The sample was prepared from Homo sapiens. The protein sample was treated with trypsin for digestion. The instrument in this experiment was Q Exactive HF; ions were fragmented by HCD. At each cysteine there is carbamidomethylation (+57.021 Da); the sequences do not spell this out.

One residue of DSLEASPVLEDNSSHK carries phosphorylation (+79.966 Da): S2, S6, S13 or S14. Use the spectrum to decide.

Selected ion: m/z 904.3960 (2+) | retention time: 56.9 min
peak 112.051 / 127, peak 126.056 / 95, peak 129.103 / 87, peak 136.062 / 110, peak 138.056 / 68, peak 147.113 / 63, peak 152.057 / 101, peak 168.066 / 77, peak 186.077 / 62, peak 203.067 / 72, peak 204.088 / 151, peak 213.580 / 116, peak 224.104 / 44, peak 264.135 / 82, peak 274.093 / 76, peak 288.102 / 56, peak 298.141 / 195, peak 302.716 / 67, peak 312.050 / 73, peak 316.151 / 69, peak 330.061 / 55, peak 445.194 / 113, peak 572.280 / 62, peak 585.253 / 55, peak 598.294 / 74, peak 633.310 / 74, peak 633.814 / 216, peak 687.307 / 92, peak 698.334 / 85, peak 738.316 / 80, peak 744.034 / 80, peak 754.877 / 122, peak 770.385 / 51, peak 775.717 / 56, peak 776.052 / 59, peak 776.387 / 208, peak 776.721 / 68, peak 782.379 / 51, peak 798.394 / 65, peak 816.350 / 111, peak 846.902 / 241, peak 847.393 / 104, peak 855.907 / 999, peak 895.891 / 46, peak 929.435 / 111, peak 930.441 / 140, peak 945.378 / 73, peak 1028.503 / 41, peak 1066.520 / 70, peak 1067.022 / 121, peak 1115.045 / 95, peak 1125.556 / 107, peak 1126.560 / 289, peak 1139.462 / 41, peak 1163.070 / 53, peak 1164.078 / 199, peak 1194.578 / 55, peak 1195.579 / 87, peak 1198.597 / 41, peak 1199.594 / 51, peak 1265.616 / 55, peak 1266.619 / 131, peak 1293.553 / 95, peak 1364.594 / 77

What is seen for b2 at 203.067, b3 at 316.151 and b4 at 445.194 fits S6 and does not fit S2. With the modification on S6 there is a fit to y7 at 816.350, y8 at 929.435 and y10 at 1125.556; with it on S13 there is not. The fragment evidence, y7 at 816.350, y8 at 929.435 and y10 at 1125.556, agrees with S6 but not with S14. S6 bears the modification, and the peptide is DSLEAS[+79.9663]PVLEDNSSHK.

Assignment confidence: confident, 99%
Assignments:
129.103 → y1-H2O
147.113 → y1
203.067 → b2
298.141 → b3-H2O
316.151 → b3
445.194 → b4
572.280 → y5
585.253 → b6-H3PO4
633.310 → y12-H3PO4 2+
687.307 → y6
816.350 → y7
929.435 → y8
1028.503 → y9
1125.556 → y10
1194.578 → y11-H3PO4
1265.616 → y12-H3PO4